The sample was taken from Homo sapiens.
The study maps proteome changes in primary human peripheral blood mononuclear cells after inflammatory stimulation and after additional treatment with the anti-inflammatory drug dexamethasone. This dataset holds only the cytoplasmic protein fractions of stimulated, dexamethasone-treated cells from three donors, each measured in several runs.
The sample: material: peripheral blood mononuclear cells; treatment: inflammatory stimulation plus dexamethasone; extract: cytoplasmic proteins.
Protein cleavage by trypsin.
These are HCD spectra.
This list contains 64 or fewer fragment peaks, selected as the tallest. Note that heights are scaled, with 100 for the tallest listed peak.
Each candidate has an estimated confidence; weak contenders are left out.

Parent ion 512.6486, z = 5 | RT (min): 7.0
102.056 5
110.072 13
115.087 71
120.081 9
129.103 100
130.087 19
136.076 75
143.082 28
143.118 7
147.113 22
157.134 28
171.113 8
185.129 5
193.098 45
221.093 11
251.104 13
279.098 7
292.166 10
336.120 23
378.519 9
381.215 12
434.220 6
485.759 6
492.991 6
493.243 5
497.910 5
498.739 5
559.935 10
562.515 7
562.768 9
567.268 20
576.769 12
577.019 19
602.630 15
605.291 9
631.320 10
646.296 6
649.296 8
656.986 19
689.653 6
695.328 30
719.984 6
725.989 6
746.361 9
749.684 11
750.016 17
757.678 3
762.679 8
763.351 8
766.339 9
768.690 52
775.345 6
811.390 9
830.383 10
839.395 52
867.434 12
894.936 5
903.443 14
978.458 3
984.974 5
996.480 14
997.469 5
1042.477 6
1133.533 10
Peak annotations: 147.113 y1 | 381.215 y3 | 867.434 y7 | 434.220 y7²⁺ | 996.480 y8 | 498.739 y8²⁺ | 1133.533 y9 | 567.268 y9²⁺ | 378.519 y9³⁺ | 631.320 y10²⁺ | 746.361 y12²⁺ | 497.910 y12³⁺ | 839.395 y14²⁺ | 559.935 y14³⁺ | 903.443 y15²⁺ | 602.630 y15³⁺ | 984.974 y16²⁺ | 656.986 y16³⁺ | 1042.477 y17²⁺ | 695.328 y17³⁺ | 749.684 y18³⁺ | 768.690 y19³⁺ | 143.082 b2 | 129.103 y1-H2O | 130.087 y1-NH3 | 978.458 y8-H2O | 830.383 y14-H2O²⁺ | 894.936 y15-NH3²⁺ | 576.769 b11-NH3²⁺ | 115.087 a2 | 143.118 int LG-CO | 157.134 int AL-CO | 171.113 int LG | 185.129 int AL | 193.098 int GY-CO | 221.093 int GY | 251.104 int YD-CO | 279.098 int YD | 292.166 int YK | 336.120 int GYD | 102.056 Imm-E | 110.072 Imm-H | 136.076 Imm-Y | 750.016 y18³⁺ 13C
Rank 1: AALGYDYKGETEKHESQRDYAK - 0.99
Precursor error: +1.1 ppm | Backbone bonds with an ion: 14 of 21 | Taxon: Homo sapiens | Precursor neutral mass: 2558.207 Da | Stretches of unproven order: G9-E10, T11-E12, S16-D19, Y20-A21